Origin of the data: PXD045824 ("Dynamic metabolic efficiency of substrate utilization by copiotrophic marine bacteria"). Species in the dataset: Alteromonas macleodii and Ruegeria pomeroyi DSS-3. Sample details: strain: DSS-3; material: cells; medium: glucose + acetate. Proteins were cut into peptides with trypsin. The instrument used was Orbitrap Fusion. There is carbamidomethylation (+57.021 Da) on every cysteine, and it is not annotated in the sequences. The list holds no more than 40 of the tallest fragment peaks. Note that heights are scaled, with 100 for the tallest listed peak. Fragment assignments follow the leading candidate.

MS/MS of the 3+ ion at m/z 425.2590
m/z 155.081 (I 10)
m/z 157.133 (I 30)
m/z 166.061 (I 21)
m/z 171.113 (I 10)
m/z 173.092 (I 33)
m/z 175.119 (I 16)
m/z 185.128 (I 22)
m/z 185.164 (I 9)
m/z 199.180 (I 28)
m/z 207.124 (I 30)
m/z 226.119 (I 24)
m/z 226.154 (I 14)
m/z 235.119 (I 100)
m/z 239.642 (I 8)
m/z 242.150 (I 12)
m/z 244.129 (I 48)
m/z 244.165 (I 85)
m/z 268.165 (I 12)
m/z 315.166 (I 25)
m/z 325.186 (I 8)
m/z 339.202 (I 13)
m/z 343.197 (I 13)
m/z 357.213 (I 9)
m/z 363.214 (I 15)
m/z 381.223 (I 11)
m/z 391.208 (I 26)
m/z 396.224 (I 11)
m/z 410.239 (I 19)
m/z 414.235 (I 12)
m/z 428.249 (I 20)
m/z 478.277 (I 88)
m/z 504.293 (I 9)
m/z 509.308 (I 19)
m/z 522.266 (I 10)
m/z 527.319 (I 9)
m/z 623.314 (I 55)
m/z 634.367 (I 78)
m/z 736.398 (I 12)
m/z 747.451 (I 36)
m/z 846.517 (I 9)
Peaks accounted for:
y2 244.17
y3 381.22
y4 478.28
y4++ 239.64
y6 634.37
y7 747.45
y8 846.52
b2 185.13
b4 357.21
b5 428.25
b6 527.32
y2-H2O 226.15
y3-H2O 363.21
b3-H2O 268.17
b4-H2O 339.20
b5-H2O 410.24
b6-H2O 509.31
a2 157.13
int(AT-H2O) 155.08
int(AV) 171.11
int(AT) 173.09
int(PH-CO) 207.12
int(ATA-H2O) 226.12
int(PH) 235.12
int(AAV) 242.15
int(ATA) 244.13
int(ATAA) 315.17
int(TAAV) 343.20
int(GVPH) 391.21
First choice: LATAAVIGVPHPK
Confidence: 0.99
Competing matches: none
Modifications: none
Formula: C59H100N16O15
Monoisotopic mass: 1272.7554 Da
Share of listed intensity explained: 81%
Cleavages seen: 8 of 12
From protein: 3-methylmercaptopropionyl-CoA ligase (dmdB, Q5LRT0)
Species: Ruegeria pomeroyi
Neutral mass: 1272.755 Da
Order taken from the database: L1-A2, T3-A4, G8-V9, P12-K13